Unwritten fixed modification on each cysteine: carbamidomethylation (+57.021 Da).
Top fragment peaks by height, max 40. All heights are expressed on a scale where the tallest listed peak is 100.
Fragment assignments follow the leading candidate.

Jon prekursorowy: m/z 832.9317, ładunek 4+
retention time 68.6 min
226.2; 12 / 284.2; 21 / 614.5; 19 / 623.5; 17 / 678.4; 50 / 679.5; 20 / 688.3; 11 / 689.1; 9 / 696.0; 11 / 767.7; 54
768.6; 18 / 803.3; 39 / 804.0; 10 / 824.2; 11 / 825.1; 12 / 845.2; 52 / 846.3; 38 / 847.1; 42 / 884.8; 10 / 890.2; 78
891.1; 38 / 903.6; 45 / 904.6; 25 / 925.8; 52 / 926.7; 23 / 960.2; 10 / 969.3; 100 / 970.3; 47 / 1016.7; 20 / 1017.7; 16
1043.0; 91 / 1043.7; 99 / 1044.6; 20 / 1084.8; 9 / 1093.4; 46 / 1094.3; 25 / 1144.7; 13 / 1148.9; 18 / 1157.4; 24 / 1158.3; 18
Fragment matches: {"767.7": "y14++", "803.3": "y15++", "890.2": "y17++", "925.8": "y18++", "969.3": "y19++", "1043.0": "y20++", "1093.4": "y21++", "1157.4": "y22++", "884.8": "y25+++", "678.4": "b6", "903.6": "b8", "1016.7": "b9", "1144.7": "b10", "623.5": "b11++", "960.2": "y19-H2O++", "226.2": "b2-H2O", "679.5": "b6 iso1", "904.6": "b8 iso1", "1017.7": "b9 iso1"}
Proposed peptide: RSIYGTPQIQTFSASSAGTQAYIRPLGQSSR
Posterior probability: 0.90
Elemental formula: C144H230N44O47
Precursor error: +0.5 ppm
Bond coverage: 10 of 30
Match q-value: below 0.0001
Organism: Toxoplasma gondii
Observed mass: 3327.698 Da
Residues whose order the peaks leave open: R1-T6, P7-Q8, G18-R31

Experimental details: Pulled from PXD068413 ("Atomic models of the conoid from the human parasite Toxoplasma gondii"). Sample species: Toxoplasma gondii. Protease: trypsin. The peptides were measured on Orbitrap Eclipse. Fragments were measured at unit resolution, so match them within 0.5 m/z.